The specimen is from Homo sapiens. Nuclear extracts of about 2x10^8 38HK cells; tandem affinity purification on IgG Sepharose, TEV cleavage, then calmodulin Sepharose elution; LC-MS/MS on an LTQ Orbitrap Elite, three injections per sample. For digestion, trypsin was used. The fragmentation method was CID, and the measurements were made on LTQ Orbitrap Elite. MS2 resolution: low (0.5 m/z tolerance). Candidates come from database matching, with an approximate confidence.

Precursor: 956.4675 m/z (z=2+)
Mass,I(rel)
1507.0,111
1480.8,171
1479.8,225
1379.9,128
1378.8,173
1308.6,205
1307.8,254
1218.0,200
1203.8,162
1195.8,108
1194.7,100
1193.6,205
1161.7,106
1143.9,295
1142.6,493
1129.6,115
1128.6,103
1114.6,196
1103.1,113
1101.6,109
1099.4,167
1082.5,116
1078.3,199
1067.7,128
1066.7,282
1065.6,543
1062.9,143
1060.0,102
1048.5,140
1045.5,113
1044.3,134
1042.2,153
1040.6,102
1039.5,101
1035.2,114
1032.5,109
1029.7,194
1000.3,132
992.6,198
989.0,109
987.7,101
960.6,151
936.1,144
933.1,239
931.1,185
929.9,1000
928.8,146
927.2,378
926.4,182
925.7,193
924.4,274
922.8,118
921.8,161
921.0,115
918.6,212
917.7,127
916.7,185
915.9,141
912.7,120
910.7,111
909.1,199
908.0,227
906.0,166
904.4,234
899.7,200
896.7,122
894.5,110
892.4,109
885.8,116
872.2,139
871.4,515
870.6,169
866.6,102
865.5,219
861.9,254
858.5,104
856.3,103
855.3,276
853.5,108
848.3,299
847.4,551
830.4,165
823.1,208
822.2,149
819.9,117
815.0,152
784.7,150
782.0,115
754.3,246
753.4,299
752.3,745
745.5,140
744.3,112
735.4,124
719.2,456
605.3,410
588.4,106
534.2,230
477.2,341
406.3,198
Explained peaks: 406.3 y3 +MQK, 477.2 y4 +A, 605.3 y5 +Q, 752.3 y6 +F, 865.5 y7 +L, 1065.6 y9 +IS, 1193.6 y10 +Q, 1378.8 y12 +GQ, 1479.8 y13 +T, 822.2 y14 2+ +Y, 870.6 y15 2+ +P, 534.2 b4, 719.2 b6 +GQ, 847.4 b7 +Q, 960.6 b8 +I, 735.4 y6-NH3, 830.4 b7-NH3, 1142.6 b10-H2O, 753.4 y6 iso1, 848.3 b7 iso1, 866.6 y7 iso1, 1066.7 y9 iso1, 1194.7 y10 iso1, 1379.9 y12 iso1, 1480.8 y13 iso1
Candidate: [Carbamidomethyl]-DPYTGQQISLFQAMQK
Assignment confidence: highly likely, 85%
Other possibilities: another sequence or form (less likely, 15%)
Mods: carbamidomethylation on the N-terminus | Molecular formula: C84H130N22O27S | Monoisotopic mass: 1910.9196 Da | Matched intensity: 35% | Bond coverage: 12 of 15 | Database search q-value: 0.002 | Observed mass: 1910.920 Da | Residues whose order the peaks leave open: G5-Q6, M14-K16